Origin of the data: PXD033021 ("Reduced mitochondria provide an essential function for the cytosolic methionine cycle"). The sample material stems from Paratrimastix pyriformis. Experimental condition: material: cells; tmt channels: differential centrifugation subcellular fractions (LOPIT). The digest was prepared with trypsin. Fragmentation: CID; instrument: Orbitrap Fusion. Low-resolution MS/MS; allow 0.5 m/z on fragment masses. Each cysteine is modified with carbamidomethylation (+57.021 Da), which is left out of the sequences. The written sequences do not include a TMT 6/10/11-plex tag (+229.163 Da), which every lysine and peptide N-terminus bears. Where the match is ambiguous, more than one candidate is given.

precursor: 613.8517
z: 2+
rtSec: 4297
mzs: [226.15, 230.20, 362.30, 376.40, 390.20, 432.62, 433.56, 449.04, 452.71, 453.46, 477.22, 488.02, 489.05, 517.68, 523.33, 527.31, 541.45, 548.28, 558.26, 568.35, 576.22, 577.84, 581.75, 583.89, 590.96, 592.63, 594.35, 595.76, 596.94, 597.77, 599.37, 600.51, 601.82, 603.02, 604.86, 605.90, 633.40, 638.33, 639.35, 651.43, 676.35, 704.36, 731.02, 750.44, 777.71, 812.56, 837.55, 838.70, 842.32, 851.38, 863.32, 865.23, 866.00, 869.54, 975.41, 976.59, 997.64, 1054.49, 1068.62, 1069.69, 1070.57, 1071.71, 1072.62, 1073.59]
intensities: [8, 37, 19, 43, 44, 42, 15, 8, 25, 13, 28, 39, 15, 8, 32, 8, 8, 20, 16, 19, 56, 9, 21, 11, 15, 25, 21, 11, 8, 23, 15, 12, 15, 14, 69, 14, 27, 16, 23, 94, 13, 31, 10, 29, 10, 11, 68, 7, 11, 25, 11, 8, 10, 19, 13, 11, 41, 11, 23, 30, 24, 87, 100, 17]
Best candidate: CSVGAFK
P(correct): 99%
Next best: none
PTMs: only the fixed ones
Chemical formula: C49[13C]8H93N11[15N]2O14S
Mass error: -0.5 ppm
Explained intensity: 42%
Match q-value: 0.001
From protein: polynucleotide adenylyltransferase (PAPYR_7757, A0ABQ8UFN2)
Cleavage: one end was not made by the enzyme
Order not fixed by the main ion series: none
Identified fragments: 362.30 = a1, 376.40 = y1, 390.20 = b1, 449.04 = a2, 477.22 = b2, 523.33 = y2, 548.28 = a3, 558.26 = b3-H2O, 576.22 = b3, 594.35 = y3, 604.86 = prec-H2O++, 633.40 = b4, 651.43 = y4, 676.35 = a5, 704.36 = b5, 750.44 = y5, 837.55 = y6, 838.70 = y6 iso1, 851.38 = b6